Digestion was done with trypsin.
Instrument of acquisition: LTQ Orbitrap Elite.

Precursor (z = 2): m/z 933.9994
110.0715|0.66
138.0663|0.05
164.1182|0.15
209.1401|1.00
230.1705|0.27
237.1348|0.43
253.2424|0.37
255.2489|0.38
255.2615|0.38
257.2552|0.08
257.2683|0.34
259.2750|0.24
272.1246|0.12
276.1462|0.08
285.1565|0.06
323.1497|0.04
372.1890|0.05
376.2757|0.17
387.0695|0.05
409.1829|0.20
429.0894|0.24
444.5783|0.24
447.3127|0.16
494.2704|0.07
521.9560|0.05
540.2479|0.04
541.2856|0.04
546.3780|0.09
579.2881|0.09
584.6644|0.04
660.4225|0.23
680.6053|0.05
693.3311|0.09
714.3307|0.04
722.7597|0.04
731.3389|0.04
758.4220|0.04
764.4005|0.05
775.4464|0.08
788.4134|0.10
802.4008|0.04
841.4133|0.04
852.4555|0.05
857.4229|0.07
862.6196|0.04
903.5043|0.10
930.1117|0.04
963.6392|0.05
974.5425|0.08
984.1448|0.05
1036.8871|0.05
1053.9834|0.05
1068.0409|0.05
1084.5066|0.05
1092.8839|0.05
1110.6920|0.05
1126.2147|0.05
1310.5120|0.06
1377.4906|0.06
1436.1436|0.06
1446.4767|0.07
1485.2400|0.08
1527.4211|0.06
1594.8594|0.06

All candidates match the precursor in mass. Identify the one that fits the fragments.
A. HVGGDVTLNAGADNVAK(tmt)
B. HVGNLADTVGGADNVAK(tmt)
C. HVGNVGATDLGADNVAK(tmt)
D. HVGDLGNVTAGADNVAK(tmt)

D, namely HVGDLGNVTAGADNVAK(tmt). Count of matched b and y ions: 8 for A, 7 for B, 7 for C and 11 for D.

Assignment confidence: secure
Interpreted peaks:
ion	m/z
H immonium	110.0715
a2	209.1401
whole tag	230.1705
b2	237.1348
int. VGD	272.1246
b3-H2O	276.1462
int. LGN	285.1565
int. GNVT	372.1890
y1	376.2757
b4	409.1829
y2	447.3127
y3	546.3780
b6	579.2881
y4	660.4225
b7	693.3311
y5-NH3	758.4220
y5	775.4464
y7	903.5043
y8	974.5425